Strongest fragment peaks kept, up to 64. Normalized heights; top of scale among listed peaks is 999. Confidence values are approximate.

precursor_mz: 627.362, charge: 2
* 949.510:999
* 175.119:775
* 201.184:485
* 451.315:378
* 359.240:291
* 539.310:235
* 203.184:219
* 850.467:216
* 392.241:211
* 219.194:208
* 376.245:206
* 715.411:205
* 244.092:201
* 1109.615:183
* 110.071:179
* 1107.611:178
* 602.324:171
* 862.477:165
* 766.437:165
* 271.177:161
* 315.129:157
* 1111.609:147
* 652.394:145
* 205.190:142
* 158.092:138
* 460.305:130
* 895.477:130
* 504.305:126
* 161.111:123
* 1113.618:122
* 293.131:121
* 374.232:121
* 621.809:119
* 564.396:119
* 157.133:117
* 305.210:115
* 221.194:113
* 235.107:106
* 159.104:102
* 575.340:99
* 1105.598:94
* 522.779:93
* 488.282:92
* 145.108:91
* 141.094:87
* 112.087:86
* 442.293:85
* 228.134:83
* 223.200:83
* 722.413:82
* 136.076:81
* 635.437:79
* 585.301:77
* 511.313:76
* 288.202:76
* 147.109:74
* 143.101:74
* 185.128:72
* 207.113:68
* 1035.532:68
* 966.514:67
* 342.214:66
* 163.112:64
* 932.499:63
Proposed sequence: (+304.21)-SFLNEALR, 99%
Formula: C49[13C]7H92N15[15N]O16; Theoretical neutral mass: 1252.7082 Da; Source protein: RRM domain-containing protein (PHATRDRAFT_42754, B7FPE9); Position in protein: 752-759; Precursor neutral mass: 1252.709 Da
Matched peaks:
ion	m/z
y1 +R	175.119
y2 +L	288.202
y3 +A	359.240
y4 +E	488.282
y5 +N	602.324
y6 +L	715.411
y7 +F	862.477
b1 +(+304.21)-S	392.241
b2 +F	539.310
b3 +L	652.394
b4 +N	766.437
b5 +E	895.477
b6 +A	966.514
y1-NH3	158.092
y2-NH3	271.177
y3-NH3	342.214
y5-NH3	585.301
a2	511.313
int AL-CO	157.133
int AL	185.128
int LN	228.134
int NE	244.092
int NEA	315.129
imm. R-NH3	112.087
cleaved tag	305.210

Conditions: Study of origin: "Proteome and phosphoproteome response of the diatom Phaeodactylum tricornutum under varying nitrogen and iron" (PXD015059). The specimen is from Phaeodactylum tricornutum. The sample: material: cells. Cleavage enzyme: trypsin. The mass spectrometer used for acquisition was LTQ Orbitrap Velos.